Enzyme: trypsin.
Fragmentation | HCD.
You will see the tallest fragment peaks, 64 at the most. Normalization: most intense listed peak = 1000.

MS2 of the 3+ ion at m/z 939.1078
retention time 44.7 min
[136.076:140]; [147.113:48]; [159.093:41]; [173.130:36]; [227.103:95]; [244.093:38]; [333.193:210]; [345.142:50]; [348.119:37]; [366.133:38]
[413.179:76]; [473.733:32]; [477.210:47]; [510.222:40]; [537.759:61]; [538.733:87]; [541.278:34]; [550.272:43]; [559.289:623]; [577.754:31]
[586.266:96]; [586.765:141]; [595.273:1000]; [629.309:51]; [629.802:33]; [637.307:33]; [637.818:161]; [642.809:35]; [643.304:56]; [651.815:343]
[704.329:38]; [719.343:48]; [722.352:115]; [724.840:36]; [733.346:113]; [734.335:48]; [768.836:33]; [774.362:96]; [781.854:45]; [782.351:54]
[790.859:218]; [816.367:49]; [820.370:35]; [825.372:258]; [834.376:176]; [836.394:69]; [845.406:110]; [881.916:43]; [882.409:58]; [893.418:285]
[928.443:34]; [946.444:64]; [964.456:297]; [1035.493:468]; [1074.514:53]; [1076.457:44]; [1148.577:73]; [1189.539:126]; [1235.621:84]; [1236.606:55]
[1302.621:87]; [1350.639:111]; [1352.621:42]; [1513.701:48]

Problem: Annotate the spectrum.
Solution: 595.273 b12++; 559.289 y4+; 1035.493 y9+; 651.815 b13++; 964.456 y8+; 893.418 y7+; 825.372 b16-H2O++; 790.859 b15++; 333.193 y2+; 834.376 b16++; 586.765 b12-NH3++; 136.076 imm. Y; 1189.539 b12+; 722.352 y5+; 733.346 b14++; 1350.639 y12+; 845.406 b9+; 586.266 b12-H2O++; 774.362 b8+; 227.103 internal PE; 1302.621 b13+; 1148.577 y10+; 836.394 y6+; 946.444 b10+; 537.759 b11++; 882.409 b17-NH3++; 643.304 b13-NH3++; 782.351 b15-NH3++; 1074.514 b11+; 345.142 internal TQD; 1513.701 y13+; 147.113 y1+; 781.854 b15-H2O++; 881.916 b17-H2O++; 550.272 b6+; 159.093 imm. W; 244.093 internal QD; 366.133 internal YDS; 348.119 internal YDS-H2O; 724.840 b14-NH3++; 642.809 b13-H2O++; 928.443 b10-H2O+; 541.278 y4-H2O+; 637.307 b7+; 473.733 b10++

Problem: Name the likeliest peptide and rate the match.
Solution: IGGANHSHATQDLYDSIAAGNYPEWK [99%]

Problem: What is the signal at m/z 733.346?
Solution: What appears at m/z 733.346 is b14++, namely the first 14 residues (IGGANHSHATQDLY), charge 2+.

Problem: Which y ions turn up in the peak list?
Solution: y1, y2, y4, y5, y6, y7, y8, y9, y10, y12 and y13.